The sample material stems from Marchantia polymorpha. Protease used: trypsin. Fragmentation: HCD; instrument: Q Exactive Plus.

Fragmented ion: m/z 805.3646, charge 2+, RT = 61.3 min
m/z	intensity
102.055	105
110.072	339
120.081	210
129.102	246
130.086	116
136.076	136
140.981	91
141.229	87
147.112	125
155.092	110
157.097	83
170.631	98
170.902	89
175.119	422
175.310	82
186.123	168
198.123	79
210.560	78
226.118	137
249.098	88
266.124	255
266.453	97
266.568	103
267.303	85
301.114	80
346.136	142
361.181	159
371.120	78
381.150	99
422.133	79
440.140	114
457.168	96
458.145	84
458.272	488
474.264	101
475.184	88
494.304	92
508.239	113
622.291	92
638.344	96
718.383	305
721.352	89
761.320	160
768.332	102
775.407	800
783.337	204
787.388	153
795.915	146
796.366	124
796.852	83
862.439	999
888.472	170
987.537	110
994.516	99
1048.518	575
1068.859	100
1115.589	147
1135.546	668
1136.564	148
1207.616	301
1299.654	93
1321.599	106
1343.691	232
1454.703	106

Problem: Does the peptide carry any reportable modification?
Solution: Modifications to report: none.

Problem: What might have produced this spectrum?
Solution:
#1 SSNGESWSGPYPSVR (0.99)

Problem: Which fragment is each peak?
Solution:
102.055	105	imm. E
110.072	339	?
120.081	210	?
129.102	246	?
130.086	116	?
136.076	136	imm. Y
140.981	91	?
141.229	87	?
147.112	125	?
155.092	110	?
157.097	83	?
170.631	98	?
170.902	89	?
175.119	422	y1
175.310	82	?
186.123	168	?
198.123	79	?
210.560	78	?
226.118	137	?
249.098	88	?
266.124	255	?
266.453	97	?
266.568	103	?
267.303	85	?
301.114	80	internal NGE
346.136	142	b4
361.181	159	?
371.120	78	?
381.150	99	?
422.133	79	?
440.140	114	?
457.168	96	b5-H2O
458.145	84	b5-NH3
458.272	488	y4
474.264	101	?
475.184	88	b5
494.304	92	?
508.239	113	?
622.291	92	?
638.344	96	?
718.383	305	y6
721.352	89	?
761.320	160	?
768.332	102	?
775.407	800	y7
783.337	204	?
787.388	153	?
795.915	146	?
796.366	124	p-H2O 2+
796.852	83	p-NH3 2+
862.439	999	y8
888.472	170	?
987.537	110	?
994.516	99	?
1048.518	575	y9
1068.859	100	?
1115.589	147	?
1135.546	668	y10
1136.564	148	?
1207.616	301	?
1299.654	93	?
1321.599	106	y12
1343.691	232	?
1454.703	106	?

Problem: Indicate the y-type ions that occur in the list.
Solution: y1, y4, y6, y7, y8, y9, y10 and y12.